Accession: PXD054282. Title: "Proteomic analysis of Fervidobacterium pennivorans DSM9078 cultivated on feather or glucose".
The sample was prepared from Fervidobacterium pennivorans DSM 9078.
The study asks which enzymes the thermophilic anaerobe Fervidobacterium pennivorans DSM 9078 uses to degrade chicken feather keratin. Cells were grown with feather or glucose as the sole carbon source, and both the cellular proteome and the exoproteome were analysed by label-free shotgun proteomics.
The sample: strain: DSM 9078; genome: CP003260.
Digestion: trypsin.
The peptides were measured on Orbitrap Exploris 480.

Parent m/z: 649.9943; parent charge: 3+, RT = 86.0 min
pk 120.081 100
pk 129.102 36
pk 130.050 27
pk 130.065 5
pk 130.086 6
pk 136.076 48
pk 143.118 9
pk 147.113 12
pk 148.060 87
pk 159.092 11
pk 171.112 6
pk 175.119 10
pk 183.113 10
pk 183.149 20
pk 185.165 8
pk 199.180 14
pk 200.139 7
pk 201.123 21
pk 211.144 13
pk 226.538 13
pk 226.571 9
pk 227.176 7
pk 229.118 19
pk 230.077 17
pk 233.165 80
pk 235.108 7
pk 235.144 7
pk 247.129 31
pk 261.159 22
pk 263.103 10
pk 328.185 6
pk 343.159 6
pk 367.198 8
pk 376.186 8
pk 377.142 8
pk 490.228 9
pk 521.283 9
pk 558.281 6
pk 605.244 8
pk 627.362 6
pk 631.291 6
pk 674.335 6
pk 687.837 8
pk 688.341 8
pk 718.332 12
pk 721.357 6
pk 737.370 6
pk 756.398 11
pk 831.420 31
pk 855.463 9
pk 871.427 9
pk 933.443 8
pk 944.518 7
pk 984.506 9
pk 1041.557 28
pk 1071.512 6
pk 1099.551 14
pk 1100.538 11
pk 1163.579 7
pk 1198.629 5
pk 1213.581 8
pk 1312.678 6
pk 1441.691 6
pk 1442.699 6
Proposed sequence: LFDNLDEVKHYVVEVE
Match probability: 99%
Not ruled out: none in contention
Formula: C89H134N20O29; Precursor error: -0.8 ppm; Bond coverage: 8 of 15; Source protein: TIGR00153 family protein (Ferpe_1754, H9UE64); Location: 140-155; Species: Fervidobacterium pennivorans; Order not shown by the fragments: L1-F2, L5-D6, E7-H10, V12-E14
Fragment assignments:
pk 120.081 100 "immonium F"
pk 129.102 36 "none"
pk 130.050 27 "y1-H2O"
pk 130.065 5 "none"
pk 130.086 6 "none"
pk 136.076 48 "immonium Y"
pk 143.118 9 "none"
pk 147.113 12 "none"
pk 148.060 87 "y1"
pk 159.092 11 "none"
pk 171.112 6 "none"
pk 175.119 10 "none"
pk 183.113 10 "none"
pk 183.149 20 "none"
pk 185.165 8 "none"
pk 199.180 14 "none"
pk 200.139 7 "none"
pk 201.123 21 "none"
pk 211.144 13 "none"
pk 226.538 13 "none"
pk 226.571 9 "none"
pk 227.176 7 "none"
pk 229.118 19 "y2-H2O"
pk 230.077 17 "internal DN"
pk 233.165 80 "a2"
pk 235.108 7 "internal FD-CO"
pk 235.144 7 "none"
pk 247.129 31 "y2"
pk 261.159 22 "b2"
pk 263.103 10 "internal FD"
pk 328.185 6 "internal VVE"
pk 343.159 6 "internal DNL"
pk 367.198 8 "none"
pk 376.186 8 "b3"
pk 377.142 8 "internal FDN"
pk 490.228 9 "b4"
pk 521.283 9 "none"
pk 558.281 6 "none"
pk 605.244 8 "none"
pk 627.362 6 "none"
pk 631.291 6 "none"
pk 674.335 6 "none"
pk 687.837 8 "b11 2+"
pk 688.341 8 "b11 2+ isotope"
pk 718.332 12 "b6"
pk 721.357 6 "y12-NH3 2+"
pk 737.370 6 "y6"
pk 756.398 11 "none"
pk 831.420 31 "none"
pk 855.463 9 "none"
pk 871.427 9 "none"
pk 933.443 8 "none"
pk 944.518 7 "none"
pk 984.506 9 "y8-H2O"
pk 1041.557 28 "none"
pk 1071.512 6 "none"
pk 1099.551 14 "none"
pk 1100.538 11 "none"
pk 1163.579 7 "none"
pk 1198.629 5 "none"
pk 1213.581 8 "none"
pk 1312.678 6 "none"
pk 1441.691 6 "none"
pk 1442.699 6 "none"